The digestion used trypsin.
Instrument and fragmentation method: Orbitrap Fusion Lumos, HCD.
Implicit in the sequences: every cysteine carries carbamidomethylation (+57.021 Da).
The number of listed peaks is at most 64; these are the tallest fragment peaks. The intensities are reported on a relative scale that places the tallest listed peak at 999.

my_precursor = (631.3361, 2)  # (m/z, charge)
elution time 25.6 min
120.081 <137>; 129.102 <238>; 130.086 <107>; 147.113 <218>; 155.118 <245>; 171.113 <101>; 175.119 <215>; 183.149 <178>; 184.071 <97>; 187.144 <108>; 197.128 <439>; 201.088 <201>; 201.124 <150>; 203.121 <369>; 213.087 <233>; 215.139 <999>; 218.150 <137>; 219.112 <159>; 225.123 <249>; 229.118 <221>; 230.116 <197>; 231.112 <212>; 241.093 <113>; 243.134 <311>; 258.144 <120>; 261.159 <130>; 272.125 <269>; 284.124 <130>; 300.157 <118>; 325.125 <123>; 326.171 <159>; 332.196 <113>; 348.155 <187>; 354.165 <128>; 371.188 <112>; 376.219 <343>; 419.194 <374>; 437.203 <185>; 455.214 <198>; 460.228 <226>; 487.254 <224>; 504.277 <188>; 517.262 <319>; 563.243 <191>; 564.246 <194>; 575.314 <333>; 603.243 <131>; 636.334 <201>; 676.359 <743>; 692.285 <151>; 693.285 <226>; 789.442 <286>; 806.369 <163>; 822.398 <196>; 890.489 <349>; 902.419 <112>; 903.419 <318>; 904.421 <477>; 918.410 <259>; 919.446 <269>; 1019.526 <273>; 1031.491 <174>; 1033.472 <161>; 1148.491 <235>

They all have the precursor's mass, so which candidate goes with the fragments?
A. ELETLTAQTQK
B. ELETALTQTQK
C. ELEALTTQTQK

ELETLTAQTQK, choice A. In terms of matched b and y ions, the counts are 9 for A, 7 for B and 6 for C.

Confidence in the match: 0.99
Peak labels: y1-H2O at 129.102, y1-NH3 at 130.086, y1 at 147.113, a2 at 215.139, b2-H2O at 225.123, b2 at 243.134, y2-NH3 at 258.144, b3-H2O at 354.165, y3 at 376.219, b4-H2O at 455.214, y4-NH3 at 487.254, y4 at 504.277, y5 at 575.314, y6 at 676.359, y7 at 789.442, y8 at 890.489, y9 at 1019.526